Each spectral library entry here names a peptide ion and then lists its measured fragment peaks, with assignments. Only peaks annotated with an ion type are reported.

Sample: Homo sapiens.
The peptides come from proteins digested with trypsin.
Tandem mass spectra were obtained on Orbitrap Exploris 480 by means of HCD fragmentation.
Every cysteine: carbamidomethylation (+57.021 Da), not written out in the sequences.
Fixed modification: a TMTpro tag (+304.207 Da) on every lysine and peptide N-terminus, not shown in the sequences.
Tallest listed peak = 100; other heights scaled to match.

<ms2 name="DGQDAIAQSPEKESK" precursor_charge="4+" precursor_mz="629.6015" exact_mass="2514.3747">
<mz_array>904.468 806.470 791.385 770.946 762.430 720.348 706.915 667.393 663.400 614.874 605.322 562.352 550.352 538.352 477.263 451.320 442.602 420.241 305.214 287.135 200.103</mz_array>
<intensity_array>17 7 100 7 7 88 17 13 44 7 16 5 13 18 11 27 6 30 33 9 11</intensity_array>
<assignment>"b6" "y9 2+" "b5" "y8 2+" "y8-NH3 2+" "b4" "y7 2+" "y3" "y6 2+" "y5 2+" "b3" "EK internal" "y4 2+" "y2" "b2" "y1" "y6 3+" "b1" "cleaved tag" "AQS internal" "AQ internal"</assignment>
</ms2>
Probability: 99%

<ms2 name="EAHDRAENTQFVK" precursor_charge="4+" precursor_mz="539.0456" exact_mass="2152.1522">
<mz_array>757.382 728.859 719.853 697.457 664.829 655.824 614.305 557.283 550.388 505.294 457.244 451.320 443.556 434.257 409.872 406.262 371.858 305.214 120.081 112.087 110.071</mz_array>
<intensity_array>5 21 5 19 13 21 44 17 39 10 5 95 8 27 9 5 5 14 100 5 23</intensity_array>
<assignment>"b4" "b10 2+" "b10-H2O 2+" "y3" "b9 2+" "b9-H2O 2+" "b8 2+" "b7 2+" "y2" "b2" "b5 2+" "y1" "b9 3+" "b1" "b8 3+" "a1" "b7 3+" "cleaved tag" "imm. F" "imm. R-NH3" "imm. H"</assignment>
</ms2>
Probability: 99%

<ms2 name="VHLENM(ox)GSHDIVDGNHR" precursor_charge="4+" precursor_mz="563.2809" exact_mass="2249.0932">
<mz_array>1062.508 925.448 810.422 783.467 697.338 654.426 598.269 585.800 581.241 551.288 541.342 531.756 522.778 513.347 483.242 480.900 466.215 449.259 404.283 397.147 392.238 376.288 327.716 312.178 305.214 295.151 271.174 253.093 243.134 229.118 215.139 201.123 175.119 158.092 110.071</mz_array>
<intensity_array>2 9 9 2 19 2 19 2 3 3 23 2 2 4 26 6 4 6 38 3 7 9 4 3 8 2 25 5 2 2 3 3 20 3 100</intensity_array>
<assignment>"y9" "y8" "y7" "b4" "y6" "b3" "y5" "b8-H2O 2+" "y5-NH3" "b7 2+" "b2" "y9 2+" "b6 2+" "a2" "y4" "b10 3+" "y4-NH3" "b5 2+" "b1" "GSHD internal" "b4 2+" "a1" "b3 2+" "y2" "cleaved tag" "y2-NH3" "b2 2+" "HD internal" "LE internal" "DI internal" "LE-CO internal" "DI-CO internal" "y1" "y1-NH3" "imm. H"</assignment>
</ms2>
Probability: 99%

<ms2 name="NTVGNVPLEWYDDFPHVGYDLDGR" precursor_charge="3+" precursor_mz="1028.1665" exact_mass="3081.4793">
<mz_array>1669.733 1668.725 1505.669 1391.634 1390.635 1275.614 1228.685 1128.543 1099.643 1031.490 894.431 889.505 872.481 861.510 795.362 790.437 762.441 738.341 676.394 619.373 591.378 575.277 564.774 526.266 520.304 516.248 502.295 492.309 460.251 419.257 394.124 347.167 340.186 334.187 305.214 237.134 235.119 232.140 215.114 211.144 209.139 207.124 183.149 175.119 172.072 159.091 158.092 136.076 120.081 110.071</mz_array>
<intensity_array>7 4 6 8 7 16 12 44 6 18 29 85 5 21 53 100 12 4 27 26 6 6 5 6 36 8 5 5 26 12 8 6 38 5 8 6 35 88 5 26 8 13 25 14 6 43 5 18 17 18</intensity_array>
<assignment>"y14 isotope" "y14" "y13" "y12 isotope" "y12" "y11" "b9" "y10" "b8" "y9" "y8" "b6" "b6-NH3" "a6" "y7" "b5" "a5" "y6" "b4" "b3" "a3" "y5" "y10 2+" "PLEW internal" "b2" "y9 2+" "b2-H2O" "a2" "y4" "b1" "YDD internal" "y3" "PLE internal" "PHV internal" "cleaved tag" "HV internal" "PH internal" "y2" "y2-NH3" "PL internal" "HV-CO internal" "PH-CO internal" "PL-CO internal" "y1" "GN internal" "imm. W" "y1-NH3" "imm. Y" "imm. F" "imm. H"</assignment>
</ms2>
Probability: 99%